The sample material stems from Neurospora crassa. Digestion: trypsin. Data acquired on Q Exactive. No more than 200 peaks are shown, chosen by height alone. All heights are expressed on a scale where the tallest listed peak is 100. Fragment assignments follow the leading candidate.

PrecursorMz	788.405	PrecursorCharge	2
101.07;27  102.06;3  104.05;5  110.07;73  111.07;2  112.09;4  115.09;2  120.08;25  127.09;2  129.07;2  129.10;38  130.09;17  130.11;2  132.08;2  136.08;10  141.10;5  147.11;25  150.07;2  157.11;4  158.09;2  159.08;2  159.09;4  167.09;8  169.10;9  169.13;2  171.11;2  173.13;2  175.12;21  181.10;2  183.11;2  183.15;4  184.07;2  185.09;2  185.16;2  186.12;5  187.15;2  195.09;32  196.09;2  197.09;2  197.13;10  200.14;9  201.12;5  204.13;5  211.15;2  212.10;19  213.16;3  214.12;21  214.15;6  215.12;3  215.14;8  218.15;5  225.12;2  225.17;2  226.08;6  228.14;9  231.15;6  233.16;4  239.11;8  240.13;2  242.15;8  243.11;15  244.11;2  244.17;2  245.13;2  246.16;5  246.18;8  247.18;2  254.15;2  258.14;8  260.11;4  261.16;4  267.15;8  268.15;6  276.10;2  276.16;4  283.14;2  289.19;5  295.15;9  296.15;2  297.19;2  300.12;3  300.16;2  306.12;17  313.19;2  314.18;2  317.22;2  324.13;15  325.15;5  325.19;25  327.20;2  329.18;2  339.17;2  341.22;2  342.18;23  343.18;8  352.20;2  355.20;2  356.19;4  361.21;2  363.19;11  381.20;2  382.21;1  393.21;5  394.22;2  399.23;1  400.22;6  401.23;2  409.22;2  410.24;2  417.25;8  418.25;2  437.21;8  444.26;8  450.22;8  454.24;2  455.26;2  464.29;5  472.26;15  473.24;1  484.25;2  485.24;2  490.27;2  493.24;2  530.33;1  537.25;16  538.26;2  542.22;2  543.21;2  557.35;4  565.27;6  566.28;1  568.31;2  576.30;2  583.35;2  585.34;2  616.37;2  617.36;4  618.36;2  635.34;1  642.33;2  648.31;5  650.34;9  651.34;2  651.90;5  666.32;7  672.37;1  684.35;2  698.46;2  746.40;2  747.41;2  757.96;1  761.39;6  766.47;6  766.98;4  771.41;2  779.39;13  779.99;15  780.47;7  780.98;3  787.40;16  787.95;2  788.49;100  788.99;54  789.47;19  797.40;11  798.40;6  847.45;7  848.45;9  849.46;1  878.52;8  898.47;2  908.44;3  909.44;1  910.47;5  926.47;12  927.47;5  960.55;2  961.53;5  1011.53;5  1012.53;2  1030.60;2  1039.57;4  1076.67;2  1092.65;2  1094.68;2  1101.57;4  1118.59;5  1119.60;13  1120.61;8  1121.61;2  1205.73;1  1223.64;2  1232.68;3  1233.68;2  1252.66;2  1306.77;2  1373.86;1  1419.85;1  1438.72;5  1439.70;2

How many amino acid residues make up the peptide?
14 amino acid residues.

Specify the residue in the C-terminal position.
It is lysine (K).

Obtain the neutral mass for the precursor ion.
M = (m/z − 1.00728) × 2 = 1574.795 Da.

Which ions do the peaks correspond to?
{"147.11": "y(1) +K", "276.16": "y(2) +E", "363.19": "y(3) +S", "450.22": "y(4) +S", "537.25": "y(5) +S", "650.34": "y(6) +L", "797.40": "y(7) +F", "1011.53": "y(9) +TL", "1252.66": "y(11) +LQ", "1438.72": "y(13) +GE", "195.09": "b(2) +HG", "324.13": "b(3) +E", "437.21": "b(4) +L", "565.27": "b(5) +Q", "666.32": "b(6) +T", "779.39": "b(7) +L", "926.47": "b(8) +F", "1039.57": "b(9) +L", "129.10": "y(1)-H2O", "130.09": "y(1)-NH3", "258.14": "y(2)-H2O", "306.12": "b(3)-H2O", "648.31": "b(6)-H2O", "761.39": "b(7)-H2O", "381.20": "b(7)-H2O^2", "167.09": "a(2)", "409.22": "a(4)", "300.16": "int(GEL)", "490.27": "int(QTLF)", "101.07": "immonium Q", "102.06": "immonium E", "110.07": "immonium H", "120.08": "immonium F", "111.07": "immonium H M+1", "130.11": "y(1)-H2O M+1", "196.09": "b(2) M+1", "538.26": "y(5) M+1", "566.28": "b(5) M+1", "651.34": "y(6) M+1", "798.40": "y(7) M+1", "927.47": "b(8) M+1", "1012.53": "y(9) M+1"}

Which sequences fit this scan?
{"HGELQTLFLSSSEK": "99%"}

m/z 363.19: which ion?
The signal at m/z 363.19 corresponds to y(3), namely the last 3 residues (SEK), charge 1+.